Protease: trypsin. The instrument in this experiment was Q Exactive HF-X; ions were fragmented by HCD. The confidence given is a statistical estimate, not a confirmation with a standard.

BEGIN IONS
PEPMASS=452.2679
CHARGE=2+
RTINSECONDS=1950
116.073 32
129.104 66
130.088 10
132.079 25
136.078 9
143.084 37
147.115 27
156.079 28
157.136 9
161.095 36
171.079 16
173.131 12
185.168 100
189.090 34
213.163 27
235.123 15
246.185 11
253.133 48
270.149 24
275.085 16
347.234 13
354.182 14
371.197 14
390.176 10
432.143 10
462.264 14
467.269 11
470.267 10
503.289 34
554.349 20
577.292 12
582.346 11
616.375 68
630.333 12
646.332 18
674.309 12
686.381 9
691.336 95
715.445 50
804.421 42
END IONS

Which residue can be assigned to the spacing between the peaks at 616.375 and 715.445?
A residue mass of 99.068, that of valine (V), matches the observed gap of 99.070.

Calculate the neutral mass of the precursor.
Take the m/z, subtract 1.00728, multiply what remains by 2, and you get 902.521 Da.

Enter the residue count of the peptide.
8 residues long.

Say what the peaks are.
ion	m/z
y1	147.115
y2	246.185
y4	503.289
y5	616.375
y6	715.445
b2	189.090
y1-18	129.104
y1-17	130.088
b2-18	171.079
b3-18	270.149
a2	161.095
internal-IEQ	371.197
internal-VIEQ	470.267

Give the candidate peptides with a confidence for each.
STVIEQVK
Posterior probability: 0.99
Likely co-fragmented peptide: VLNDDSLK (2+), giving b2 213.163, y3 347.234, y4 462.264, y5 577.292, y6 691.336, y7 804.421